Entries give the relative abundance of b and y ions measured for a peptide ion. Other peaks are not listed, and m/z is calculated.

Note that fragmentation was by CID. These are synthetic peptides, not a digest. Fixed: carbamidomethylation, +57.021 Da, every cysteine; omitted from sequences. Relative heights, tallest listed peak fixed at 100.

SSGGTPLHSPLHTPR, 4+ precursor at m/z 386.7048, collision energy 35
175.071: 11 [b2]
175.119: 11 [y1]
187.113: 1 [y3++]
208.459: 1 [y5+++]
232.093: 1 [b3]
255.643: 1 [y4++]
272.172: 1 [y2]
289.114: 1 [b4]
312.185: 1 [y5++]
315.507: 3 [y8+++]
353.202: 1 [y9+++]
360.711: 2 [y6++]
369.182: 6 [b8++]
373.219: 6 [y3]
390.162: 1 [b5]
404.227: 2 [y7++]
419.235: 3 [y11+++]
424.883: 1 [b13+++]
438.242: 4 [y12+++]
457.233: 100 [b14+++]
457.249: 100 [y13+++]
461.225: 1 [b10++]
472.757: 5 [y8++]
486.260: 20 [y14+++]
510.278: 1 [y4]
529.299: 1 [y9++]
577.825: 7 [y10++]
600.299: 1 [b7]
623.362: 1 [y5]
628.349: 1 [y11++]
656.860: 1 [y12++]
685.347: 1 [b14++]
685.370: 1 [y13++]
720.415: 1 [y6]
807.447: 1 [y7]
824.390: 1 [b9]

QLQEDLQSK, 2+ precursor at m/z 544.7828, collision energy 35
234.145: 39 [y2]
238.147: 1 [y4++]
242.150: 15 [b2]
295.661: 1 [y5++]
360.182: 1 [y6++]
362.203: 38 [y3]
370.208: 5 [b3]
424.211: 36 [y7++]
475.287: 46 [y4]
499.251: 3 [b4]
590.314: 79 [y5]
614.278: 7 [b5]
719.357: 100 [y6]
727.362: 3 [b6]
847.416: 52 [y7]
855.421: 5 [b7]
942.453: 3 [b8]
960.500: 2 [y8]

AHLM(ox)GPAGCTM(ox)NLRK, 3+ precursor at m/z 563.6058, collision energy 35
209.103: 19 [b2]
235.115: 1 [b4++]
265.674: 1 [y4++]
303.214: 1 [y2]
312.152: 1 [b6++]
322.187: 11 [b3]
339.192: 1 [y5++]
347.671: 1 [b7++]
376.181: 1 [b8++]
389.716: 1 [y6++]
416.298: 1 [y3]
456.197: 1 [b9++]
469.223: 5 [b4]
498.242: 3 [y8++]
506.721: 1 [b10++]
526.244: 3 [b5]
533.760: 3 [y9++]
580.238: 1 [b11++]
582.287: 3 [y10++]
610.797: 21 [y11++]
623.297: 1 [b6]
637.260: 1 [b12++]
677.376: 4 [y5]
684.315: 20 [y12++]
694.334: 3 [b7]
740.857: 100 [y13++]
751.356: 4 [b8]
771.852: 4 [b14++]
778.424: 2 [y6]
809.387: 1 [y14++]
911.386: 1 [b9]
938.455: 1 [y7]
995.476: 1 [y8]
1012.434: 1 [b10]
1066.513: 1 [y9]
1163.566: 1 [y10]
1220.587: 1 [y11]
1386.596: 1 [b13]

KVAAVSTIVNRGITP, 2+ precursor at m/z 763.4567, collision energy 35
217.118: 1 [y2]
228.171: 1 [b2]
299.208: 1 [b3]
329.200: 1 [b7++]
330.202: 1 [y3]
370.245: 2 [b4]
387.224: 1 [y4]
435.264: 1 [y8++]
435.276: 1 [b9++]
469.313: 7 [b5]
492.298: 1 [b10++]
529.304: 1 [y10++]
543.325: 2 [y5]
556.345: 3 [b6]
570.348: 4 [b11++]
578.838: 1 [y11++]
598.859: 3 [b12++]
614.356: 1 [y12++]
655.401: 23 [b13++]
657.368: 8 [y6]
657.393: 8 [b7]
699.409: 5 [y14++]
705.925: 100 [b14++]
756.436: 6 [y7]
770.477: 3 [b8]
869.520: 9 [y8]
869.545: 9 [b9]
970.568: 6 [y9]
983.588: 1 [b10]
1057.600: 20 [y10]
1139.690: 2 [b11]
1156.668: 6 [y11]
1196.711: 1 [b12]
1227.706: 2 [y12]
1298.743: 6 [y13]
1309.795: 7 [b13]
1397.811: 2 [y14]
1410.843: 1 [b14]

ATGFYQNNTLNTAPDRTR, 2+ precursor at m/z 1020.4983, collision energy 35
377.182: 4 [b4]
432.268: 100 [y3]
522.283: 11 [y9++]
540.245: 11 [b5]
547.295: 2 [y4]
572.807: 3 [y10++]
629.829: 8 [y11++]
644.347: 11 [y5]
668.304: 9 [b6]
686.850: 12 [y12++]
715.385: 14 [y6]
750.879: 11 [y13++]
782.347: 12 [b7]
816.432: 15 [y7]
832.411: 23 [y14++]
882.919: 3 [b16++]
896.390: 28 [b8]
905.945: 19 [y15++]
930.475: 12 [y8]
933.442: 4 [b17++]
934.456: 50 [y16++]
984.980: 22 [y17++]
997.437: 22 [b9]
1043.559: 9 [y9]
1110.521: 16 [b10]
1144.607: 14 [y10]
1224.564: 20 [b11]
1258.650: 7 [y11]
1325.612: 11 [b12]
1372.693: 4 [y12]
1396.649: 12 [b13]
1493.702: 1 [b14]
1500.751: 2 [y13]
1608.729: 31 [b15]
1663.815: 1 [y14]
1764.830: 12 [b16]
1810.883: 1 [y15]
1865.878: 34 [b17]
1867.905: 1 [y16]

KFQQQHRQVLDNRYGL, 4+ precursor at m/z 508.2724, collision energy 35
189.123: 5 [y2]
266.648: 1 [b4++]
276.171: 3 [b2]
311.669: 2 [y5++]
318.507: 2 [b7+++]
352.187: 11 [y3]
361.193: 13 [b8+++]
369.182: 5 [y6++]
394.216: 54 [b9+++]
399.206: 6 [b6++]
404.229: 3 [b3]
411.895: 1 [y10+++]
425.725: 4 [y7++]
431.911: 55 [b10+++]
457.581: 8 [y11+++]
470.253: 63 [b11+++]
475.259: 1 [y8++]
477.257: 10 [b7++]
500.267: 65 [y12+++]
508.267: 1 [b12+++]
508.288: 1 [y4]
539.288: 1 [y9++]
541.286: 10 [b8++]
542.953: 2 [y13+++]
560.301: 40 [b13+++]
585.640: 12 [y14+++]
590.820: 43 [b9++]
617.339: 17 [y10++]
622.331: 56 [y5]
633.663: 82 [b15+++]
634.662: 73 [y15+++]
647.362: 13 [b10++]
660.346: 2 [b5]
685.868: 31 [y11++]
704.876: 13 [b11++]
737.358: 100 [y6]
749.897: 5 [y12++]
761.897: 1 [b12++]
797.405: 1 [b6]
813.927: 7 [y13++]
850.442: 11 [y7]
921.480: 1 [b14++]
949.510: 2 [y8]
951.490: 1 [y15++]
953.506: 1 [b7]
1077.569: 1 [y9]

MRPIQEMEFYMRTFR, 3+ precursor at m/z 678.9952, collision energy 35
212.121: 1 [y3++]
249.646: 2 [b4++]
288.149: 8 [b2]
290.172: 2 [y4++]
313.676: 1 [b5++]
322.187: 2 [y2]
378.197: 2 [b6++]
385.202: 1 [b3]
423.235: 5 [y3]
437.224: 3 [y6++]
498.286: 2 [b4]
508.239: 2 [b8++]
510.758: 20 [y7++]
575.279: 2 [y8++]
579.336: 5 [y4]
626.344: 7 [b5]
640.799: 11 [y9++]
663.305: 7 [b10++]
705.321: 4 [y10++]
710.377: 2 [y5]
755.387: 13 [b6]
769.350: 9 [y11++]
806.875: 3 [b12++]
825.892: 3 [y12++]
857.399: 8 [b13++]
873.440: 2 [y6]
874.418: 100 [y13++]
886.427: 5 [b7]
930.933: 6 [b14++]
952.469: 3 [y14++]
1015.470: 14 [b8]
1020.508: 1 [y7]
1149.551: 1 [y8]
1162.538: 4 [b9]
1280.591: 1 [y9]
1325.602: 1 [b10]
1409.634: 1 [y10]

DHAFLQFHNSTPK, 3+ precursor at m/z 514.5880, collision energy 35
147.113: 1 [y1]
236.103: 4 [b4++]
244.166: 8 [y2]
253.093: 28 [b2]
324.130: 9 [b3]
342.177: 6 [y6++]
345.213: 1 [y3]
356.674: 1 [b6++]
415.711: 5 [y7++]
430.208: 1 [b7++]
432.245: 2 [y4]
471.199: 7 [b4]
479.741: 4 [y8++]
498.738: 15 [b8++]
536.283: 8 [y9++]
546.288: 11 [y5]
555.759: 6 [b9++]
584.283: 6 [b5]
599.275: 3 [b10++]
609.817: 32 [y10++]
645.336: 100 [y11++]
649.799: 9 [b11++]
683.347: 10 [y6]
698.326: 1 [b12++]
712.341: 5 [b6]
830.416: 8 [y7]
859.410: 4 [b7]
958.474: 2 [y8]
996.469: 1 [b8]
1071.558: 1 [y9]
1110.512: 1 [b9]
1298.591: 1 [b11]

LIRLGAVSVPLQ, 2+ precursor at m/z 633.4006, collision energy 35
227.175: 1 [b2]
260.160: 1 [y2]
357.213: 50 [y3]
362.247: 1 [b7++]
383.277: 2 [b3]
405.763: 1 [b8++]
455.298: 1 [b9++]
456.282: 3 [y4]
496.361: 1 [b4]
503.824: 2 [b10++]
520.317: 1 [y10++]
543.314: 3 [y5]
553.382: 1 [b5]
560.366: 4 [b11++]
576.859: 1 [y11++]
624.419: 6 [b6]
642.382: 1 [y6]
713.419: 1 [y7]
723.488: 13 [b7]
770.441: 1 [y8]
810.520: 5 [b8]
883.525: 2 [y9]
909.588: 100 [b9]
1006.641: 1 [b10]
1039.626: 1 [y10]
1119.725: 7 [b11]

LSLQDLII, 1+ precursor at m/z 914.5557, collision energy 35
314.207: 1 [b3]
358.270: 1 [y3]
442.266: 4 [b4]
473.297: 1 [y4]
557.293: 8 [b5]
601.356: 1 [y5]
670.377: 41 [b6]
714.440: 2 [y6]
783.461: 100 [b7]
801.472: 1 [y7]

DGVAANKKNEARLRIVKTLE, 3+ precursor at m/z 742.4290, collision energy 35
261.145: 2 [y2]
272.124: 5 [b3]
295.181: 1 [y5++]
343.161: 2 [b4]
362.192: 1 [y3]
414.198: 2 [b5]
486.316: 1 [y8++]
490.287: 4 [y4]
514.262: 2 [b10++]
564.367: 1 [y9++]
589.356: 2 [y5]
599.885: 49 [y10++]
627.831: 6 [b12++]
656.336: 5 [b7]
664.406: 11 [y11++]
684.373: 24 [b13++]
702.440: 5 [y6]
721.428: 13 [y12++]
762.424: 2 [b14++]
784.431: 3 [b8]
785.475: 19 [y13++]
818.966: 3 [b15++]
849.523: 19 [y14++]
858.541: 2 [y7]
868.500: 13 [b16++]
898.474: 9 [b9]
906.544: 44 [y15++]
932.547: 20 [b17++]
942.063: 57 [y16++]
971.625: 3 [y8]
977.581: 100 [y17++]
983.071: 5 [b18++]
1027.116: 1 [y18++]
1027.517: 17 [b10]
1039.613: 4 [b19++]
1055.626: 1 [y19++]
1098.554: 1 [b11]
1127.726: 1 [y9]
1198.763: 1 [y10]
1254.655: 1 [b12]
1327.806: 1 [y11]
1367.739: 1 [b13]
1441.849: 1 [y12]
1569.943: 1 [y13]
1735.993: 1 [b16]

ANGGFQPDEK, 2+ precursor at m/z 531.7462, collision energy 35
186.087: 8 [b2]
243.109: 2 [b3]
276.155: 17 [y2]
300.130: 2 [b4]
308.650: 1 [y5++]
382.185: 1 [y6++]
391.182: 2 [y3]
439.206: 5 [y8++]
447.199: 7 [b5]
488.235: 100 [y4]
496.228: 9 [y9++]
575.257: 20 [b6]
616.294: 36 [y5]
672.310: 1 [b7]
763.362: 18 [y6]
787.337: 17 [b8]
820.384: 11 [y7]
877.405: 40 [y8]
916.380: 6 [b9]
991.448: 1 [y9]

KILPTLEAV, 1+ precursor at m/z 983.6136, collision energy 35
318.166: 1 [y3]
355.270: 3 [b3]
431.250: 3 [y4]
452.323: 1 [b4]
532.298: 1 [y5]
553.371: 6 [b5]
629.350: 100 [y6]
666.455: 36 [b6]
742.435: 44 [y7]
795.497: 73 [b7]
855.519: 2 [y8]
866.535: 87 [b8]

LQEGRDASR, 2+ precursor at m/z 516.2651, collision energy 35
175.119: 22 [y1]
242.150: 13 [b2]
262.151: 7 [y2]
331.172: 54 [y6++]
333.188: 66 [y3]
350.175: 2 [b6++]
428.214: 11 [b4]
429.209: 22 [b8++]
448.215: 21 [y4]
459.723: 12 [y8++]
584.315: 18 [b5]
604.316: 10 [y5]
661.338: 14 [y6]
699.342: 100 [b6]
770.379: 6 [b7]
790.380: 15 [y7]
857.411: 30 [b8]